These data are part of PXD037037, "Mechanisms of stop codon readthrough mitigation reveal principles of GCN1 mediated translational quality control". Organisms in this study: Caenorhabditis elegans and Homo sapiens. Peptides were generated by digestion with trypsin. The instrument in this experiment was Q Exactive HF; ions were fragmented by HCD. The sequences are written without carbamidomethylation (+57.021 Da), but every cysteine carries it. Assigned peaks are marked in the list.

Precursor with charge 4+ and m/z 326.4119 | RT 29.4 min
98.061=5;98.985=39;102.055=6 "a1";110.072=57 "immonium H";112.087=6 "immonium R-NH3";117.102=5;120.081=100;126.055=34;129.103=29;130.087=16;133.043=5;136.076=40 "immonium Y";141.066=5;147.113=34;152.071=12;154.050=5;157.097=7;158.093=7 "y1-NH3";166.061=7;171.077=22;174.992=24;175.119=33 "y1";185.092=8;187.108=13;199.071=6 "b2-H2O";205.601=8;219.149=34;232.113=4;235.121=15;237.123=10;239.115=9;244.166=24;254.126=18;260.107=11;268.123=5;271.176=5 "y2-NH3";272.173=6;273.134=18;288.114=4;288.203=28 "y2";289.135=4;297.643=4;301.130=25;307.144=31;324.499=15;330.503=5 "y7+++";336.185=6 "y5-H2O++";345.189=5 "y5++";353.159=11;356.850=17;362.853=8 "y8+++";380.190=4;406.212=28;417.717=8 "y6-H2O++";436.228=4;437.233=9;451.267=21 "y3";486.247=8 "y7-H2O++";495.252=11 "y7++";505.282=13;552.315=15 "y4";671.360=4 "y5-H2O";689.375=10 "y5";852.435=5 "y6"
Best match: ESPHYHTYLR
Chance of being right: 0.99
Competing matches: -
Mods: none
Calculated monoisotopic mass: 1301.6153 Da
Precursor error: +2.5 ppm
Cleavages seen: 8 of 9
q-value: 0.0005
Source protein: Nucleolar protein 16 (CELE_F49E2.5, A0A4V0IKJ7)
Taxon: Caenorhabditis elegans
Observed mass: 1301.618 Da
Residues the ladder does not order: E1-S2